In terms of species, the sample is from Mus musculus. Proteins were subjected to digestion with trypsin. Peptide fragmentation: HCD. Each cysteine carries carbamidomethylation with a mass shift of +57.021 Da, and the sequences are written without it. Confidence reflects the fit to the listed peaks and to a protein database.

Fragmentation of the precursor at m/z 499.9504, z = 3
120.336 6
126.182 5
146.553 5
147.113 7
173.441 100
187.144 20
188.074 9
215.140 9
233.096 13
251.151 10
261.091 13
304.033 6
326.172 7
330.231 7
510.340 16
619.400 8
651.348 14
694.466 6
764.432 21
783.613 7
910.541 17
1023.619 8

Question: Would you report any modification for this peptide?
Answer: Nope.

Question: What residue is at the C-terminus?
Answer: K = lysine.

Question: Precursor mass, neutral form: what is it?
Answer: Using (m/z − 1.00728) × 3, the mass is 1496.829 Da.

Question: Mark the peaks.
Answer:
* 187.144 = y3(2+)
* 910.541 = y8
* 510.340 = y4
* 233.096 = a2
* 261.091 = b2
* 1023.619 = y9
* 147.113 = y1
* 694.466 = y6

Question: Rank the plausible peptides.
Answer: METLLSEAIHLIK (firm)

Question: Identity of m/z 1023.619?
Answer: Ion: y9. m/z: 1023.619. Corresponds to the last 9 residues (LSEAIHLIK), charge 1+.

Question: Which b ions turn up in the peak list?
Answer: b2.